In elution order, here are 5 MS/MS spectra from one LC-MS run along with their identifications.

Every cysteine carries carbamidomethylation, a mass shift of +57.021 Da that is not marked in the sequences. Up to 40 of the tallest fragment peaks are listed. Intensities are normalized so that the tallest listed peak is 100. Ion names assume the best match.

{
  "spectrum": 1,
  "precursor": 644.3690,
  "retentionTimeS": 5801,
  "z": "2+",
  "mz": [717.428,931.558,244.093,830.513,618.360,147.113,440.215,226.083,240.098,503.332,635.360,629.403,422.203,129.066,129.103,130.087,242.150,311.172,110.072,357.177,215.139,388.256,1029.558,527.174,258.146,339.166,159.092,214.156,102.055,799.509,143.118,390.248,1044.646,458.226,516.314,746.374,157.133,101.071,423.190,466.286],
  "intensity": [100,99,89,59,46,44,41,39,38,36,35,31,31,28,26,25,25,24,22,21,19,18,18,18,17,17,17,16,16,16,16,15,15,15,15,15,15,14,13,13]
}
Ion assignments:
* 147.113 = y1
* 390.248 = y3
* 503.332 = y4
* 618.360 = y5
* 717.428 = y6
* 830.513 = y7
* 931.558 = y8
* 466.286 = y8++
* 1044.646 = y9
* 244.093 = b2
* 357.177 = b3
* 458.226 = b4
* 129.103 = y1-H2O
* 130.087 = y1-NH3
* 226.083 = b2-H2O
* 339.166 = b3-H2O
* 440.215 = b4-H2O
* 102.055 = a1
* 635.360 = prec-H2O++
* 215.139 = int IT
Hits:
1. ENITIVDISRK (99%)
Elemental formula: C55H98N16O19; Bonds covered: 8 of 10; From protein: Transmembrane protein 126A (TMEM126A, Q9H061); Organism: Homo sapiens; Observed mass: 1286.723 Da

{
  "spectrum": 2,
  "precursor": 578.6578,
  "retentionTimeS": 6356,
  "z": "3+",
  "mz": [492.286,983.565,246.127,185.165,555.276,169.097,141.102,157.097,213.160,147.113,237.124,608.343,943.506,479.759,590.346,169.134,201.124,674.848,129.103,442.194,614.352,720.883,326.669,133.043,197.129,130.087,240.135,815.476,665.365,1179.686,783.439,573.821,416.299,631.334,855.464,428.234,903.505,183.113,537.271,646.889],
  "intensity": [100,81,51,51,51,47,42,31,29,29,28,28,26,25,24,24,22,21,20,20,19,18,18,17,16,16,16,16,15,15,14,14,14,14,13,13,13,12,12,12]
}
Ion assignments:
* 147.113 = y1
* 815.476 = y7
* 983.565 = y9
* 492.286 = y9++
* 1179.686 = y11
* 590.346 = y11++
* 646.889 = y12++
* 783.439 = y15++
* 169.097 = b2
* 240.135 = b3
* 442.194 = b5
* 555.276 = b6
* 129.103 = y1-H2O
* 130.087 = y1-NH3
* 537.271 = b6-H2O
* 141.102 = a2
* 157.097 = int GV
* 169.134 = int PV-CO
* 197.129 = int PV
Hits:
1. PAASDLPVPAEGVRNIK (90%)
Elemental formula: C76H128N22O24; Bonds covered: 7 of 16; From protein: Caldesmon (CALD1, Q05682); Organism: Homo sapiens; Observed mass: 1732.952 Da

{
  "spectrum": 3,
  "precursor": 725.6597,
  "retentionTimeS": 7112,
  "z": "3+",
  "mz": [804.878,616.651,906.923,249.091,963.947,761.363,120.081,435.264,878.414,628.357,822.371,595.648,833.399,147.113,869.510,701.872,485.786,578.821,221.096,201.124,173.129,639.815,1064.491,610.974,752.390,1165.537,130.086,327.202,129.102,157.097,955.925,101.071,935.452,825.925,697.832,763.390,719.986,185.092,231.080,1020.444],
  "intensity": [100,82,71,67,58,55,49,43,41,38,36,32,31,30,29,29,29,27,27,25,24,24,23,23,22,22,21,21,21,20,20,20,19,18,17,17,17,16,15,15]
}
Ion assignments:
* 147.113 = y1
* 822.371 = y6
* 935.452 = y7
* 1064.491 = y8
* 1165.537 = y9
* 639.815 = y10++
* 761.363 = y13++
* 804.878 = y14++
* 878.414 = y15++
* 906.923 = y16++
* 963.947 = y17++
* 249.091 = b2
* 129.102 = y1-H2O
* 130.086 = y1-NH3
* 185.092 = b2-CH4SO
* 231.080 = b2-H2O
* 221.096 = a2
* 719.986 = prec-NH3+++
* 101.071 = imm(Q)
* 120.081 = imm(F)
Hits:
1. M(+15.99)TNGFSGADLTEICQRACK (99%)
Elemental formula: C87H143N27O32S3; Bonds covered: 11 of 18; From protein: Transitional endoplasmic reticulum ATPase (VCP, P55072); Organism: Homo sapiens; Observed mass: 2173.957 Da

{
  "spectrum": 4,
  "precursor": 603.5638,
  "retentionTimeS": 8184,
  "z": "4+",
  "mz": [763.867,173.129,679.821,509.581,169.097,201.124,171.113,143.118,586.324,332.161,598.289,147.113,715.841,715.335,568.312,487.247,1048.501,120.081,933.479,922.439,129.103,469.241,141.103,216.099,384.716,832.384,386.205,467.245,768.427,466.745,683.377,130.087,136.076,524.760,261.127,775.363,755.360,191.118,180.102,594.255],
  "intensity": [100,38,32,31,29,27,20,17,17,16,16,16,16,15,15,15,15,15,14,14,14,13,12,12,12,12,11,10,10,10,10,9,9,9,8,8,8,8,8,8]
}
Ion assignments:
* 147.113 = y1
* 933.479 = y8
* 467.245 = y8++
* 1048.501 = y9
* 524.760 = y9++
* 598.289 = y10++
* 679.821 = y11++
* 715.335 = y12++
* 763.867 = y13++
* 509.581 = y13+++
* 201.124 = b2
* 487.247 = b5
* 586.324 = b6
* 129.103 = y1-H2O
* 130.087 = y1-NH3
* 755.360 = y13-NH3++
* 469.241 = b5-H2O
* 568.312 = b6-H2O
* 768.427 = b8-H2O
* 173.129 = a2
* 141.103 = int PA-CO
* 143.118 = int AV-CO
* 169.097 = int PA
* 171.113 = int AV
* 216.099 = int TN
* 332.161 = int PAY
* 386.205 = int VTNA
* 594.255 = int PAYFN(+0.98)
* 120.081 = imm(F)
* 136.076 = imm(Y)
* 715.841 = y12++ iso1
Hits:
1. TVTNAVVTVPAYFN(+0.98)DSQRQATK (90%)
Elemental formula: C105H167N29O36; Bonds covered: 10 of 21; From protein: Heat shock cognate 71 kDa protein (HSPA8, P11142); Organism: Homo sapiens; Observed mass: 2410.226 Da

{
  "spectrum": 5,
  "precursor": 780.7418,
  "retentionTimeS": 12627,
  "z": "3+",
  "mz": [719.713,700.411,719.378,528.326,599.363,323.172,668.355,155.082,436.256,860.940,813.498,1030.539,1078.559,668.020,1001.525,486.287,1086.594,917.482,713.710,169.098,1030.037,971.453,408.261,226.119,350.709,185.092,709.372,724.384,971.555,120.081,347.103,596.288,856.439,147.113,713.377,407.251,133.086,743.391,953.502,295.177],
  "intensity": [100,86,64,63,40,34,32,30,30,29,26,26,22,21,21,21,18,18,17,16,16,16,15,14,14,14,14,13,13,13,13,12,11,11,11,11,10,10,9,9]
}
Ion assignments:
* 147.113 = y1
* 528.326 = y4
* 599.363 = y5
* 700.411 = y6
* 350.709 = y6++
* 813.498 = y7
* 407.251 = y7++
* 486.287 = y9++
* 1086.594 = y10
* 724.384 = y13++
* 860.940 = y15++
* 917.482 = y16++
* 1001.525 = y18++
* 1030.037 = y19++
* 1078.559 = y20++
* 719.378 = y20+++
* 185.092 = b2
* 155.082 = int PG
* 169.098 = int AP
* 226.119 = int APG
* 323.172 = int APGP
* 436.256 = int PGPAL
* 596.288 = int PGPALC
* 120.081 = imm(F)
* 719.713 = y20+++ iso1
* 1030.539 = y19++ iso1
Hits:
1. (+42.01)-AAPGPALCLFDVDGTLTAPRQK (99%)
Elemental formula: C103H166N28O32S; Bonds covered: 13 of 21; From protein: Phosphomannomutase 2 (PMM2, O15305); Organism: Homo sapiens; Observed mass: 2339.204 Da

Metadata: The specimen is from Homo sapiens. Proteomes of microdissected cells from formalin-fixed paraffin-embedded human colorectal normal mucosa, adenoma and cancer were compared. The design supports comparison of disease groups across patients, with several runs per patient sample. Conditions of this sample: material: colorectal tissue, microdissected cells (FFPE); clinical group: adenoma. Digestion enzyme: trypsin. Fragmented using HCD.